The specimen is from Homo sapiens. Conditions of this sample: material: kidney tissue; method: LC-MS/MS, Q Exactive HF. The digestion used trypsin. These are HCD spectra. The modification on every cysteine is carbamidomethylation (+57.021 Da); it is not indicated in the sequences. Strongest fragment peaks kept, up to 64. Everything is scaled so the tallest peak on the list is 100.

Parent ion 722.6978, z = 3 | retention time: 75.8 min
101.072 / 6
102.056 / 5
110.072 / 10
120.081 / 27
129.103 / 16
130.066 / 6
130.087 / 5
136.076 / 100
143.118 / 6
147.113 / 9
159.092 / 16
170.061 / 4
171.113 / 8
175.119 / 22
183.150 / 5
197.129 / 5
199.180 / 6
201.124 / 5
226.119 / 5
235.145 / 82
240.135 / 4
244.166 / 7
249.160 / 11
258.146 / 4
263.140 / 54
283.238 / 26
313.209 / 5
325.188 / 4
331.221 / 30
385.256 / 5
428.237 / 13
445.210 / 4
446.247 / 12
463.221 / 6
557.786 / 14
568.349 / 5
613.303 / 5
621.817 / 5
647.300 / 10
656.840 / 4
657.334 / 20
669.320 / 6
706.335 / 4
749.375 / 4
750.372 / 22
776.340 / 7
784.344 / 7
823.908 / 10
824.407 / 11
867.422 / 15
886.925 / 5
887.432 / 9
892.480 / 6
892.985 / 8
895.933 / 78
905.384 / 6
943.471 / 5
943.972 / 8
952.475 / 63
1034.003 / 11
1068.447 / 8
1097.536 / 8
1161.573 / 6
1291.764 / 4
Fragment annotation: 175.119: y1, 331.221: y2, 446.247: y3, 557.786: y9 2+, 621.817: y10 2+, 657.334: y11 2+, 750.372: y12 2+, 823.908: y13 2+, 867.422: y14 2+, 895.933: y15 2+, 952.475: y16 2+, 1034.003: y17 2+, 263.140: b2, 313.209: y2-H2O, 428.237: y3-H2O, 1097.536: y9-NH3, 613.303: y10-NH3 2+, 886.925: y15-H2O 2+, 943.471: y16-H2O 2+, 235.145: a2, 143.118: int. IG-CO, 171.113: int. IG, 226.119: int. QP, 240.135: int. IGS-H2O, 258.146: int. IGS, 669.320: int. PLQNTD, 101.072: imm. Q, 120.081: imm. F, 136.076: imm. Y, 159.092: imm. W, 824.407: y13 2+ 13C, 887.432: y15-H2O 2+ 13C, 943.972: y16-H2O 2+ 13C
Leading candidate: VYIGSFWAQPLQNTDN(+0.98)RR (0.98)
Modified residues: deamidation on N16; Precursor mass error: +2.8 ppm; Share of listed intensity explained: 76%; Species: Homo sapiens; Neutral mass: 2165.072 Da; Order taken from the database: P10-D15